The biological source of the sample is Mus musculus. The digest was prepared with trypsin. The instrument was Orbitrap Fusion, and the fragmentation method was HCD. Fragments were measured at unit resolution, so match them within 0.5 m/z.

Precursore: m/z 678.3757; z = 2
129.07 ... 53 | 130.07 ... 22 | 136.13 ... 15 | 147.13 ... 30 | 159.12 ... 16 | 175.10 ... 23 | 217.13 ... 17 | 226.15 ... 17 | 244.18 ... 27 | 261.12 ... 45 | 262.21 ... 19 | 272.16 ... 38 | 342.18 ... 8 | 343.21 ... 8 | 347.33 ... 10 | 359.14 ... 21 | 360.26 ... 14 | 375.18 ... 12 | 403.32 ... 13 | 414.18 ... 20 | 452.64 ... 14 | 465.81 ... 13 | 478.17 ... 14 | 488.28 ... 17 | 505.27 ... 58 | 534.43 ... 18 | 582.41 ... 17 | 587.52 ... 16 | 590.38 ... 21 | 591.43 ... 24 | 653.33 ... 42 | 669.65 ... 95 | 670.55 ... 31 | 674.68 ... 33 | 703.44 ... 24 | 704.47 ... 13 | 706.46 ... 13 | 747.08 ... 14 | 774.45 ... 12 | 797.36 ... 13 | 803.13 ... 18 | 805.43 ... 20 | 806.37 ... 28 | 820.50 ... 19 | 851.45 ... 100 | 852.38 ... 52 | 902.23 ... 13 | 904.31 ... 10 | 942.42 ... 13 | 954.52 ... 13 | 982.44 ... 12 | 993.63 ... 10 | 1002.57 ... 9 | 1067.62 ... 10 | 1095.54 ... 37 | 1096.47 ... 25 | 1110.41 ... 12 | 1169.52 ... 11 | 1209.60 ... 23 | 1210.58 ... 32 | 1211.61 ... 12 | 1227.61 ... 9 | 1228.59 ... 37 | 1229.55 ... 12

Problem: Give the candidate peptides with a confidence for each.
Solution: SVARPAAPTPFNK
Reliability: 0.98

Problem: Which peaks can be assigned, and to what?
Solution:
y1 +K	147.13
y2 +N	261.12
y4 +PF	505.27
y6 +PT	703.44
y7 +A	774.45
y9 +PA	942.42
y11 +AR	1169.52
b4	414.18
b6 +PA	582.41
b7 +A	653.33
b9 +PT	851.45
b11 +PF	1095.54
b12 +N	1209.60
y1-H2O	129.07
a2	159.12
a11	1067.62
precursor-H2O^2	669.65
y6 M+1	704.47
b9 M+1	852.38
b11 M+1	1096.47

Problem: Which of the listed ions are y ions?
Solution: y1, y2, y4, y6, y7, y9 and y11.

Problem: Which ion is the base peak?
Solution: m/z 851.45 corresponds to b9, i.e. the first 9 residues (SVARPAAPT), charge 1+.

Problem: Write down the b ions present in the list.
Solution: b4, b6, b7, b9, b11 and b12.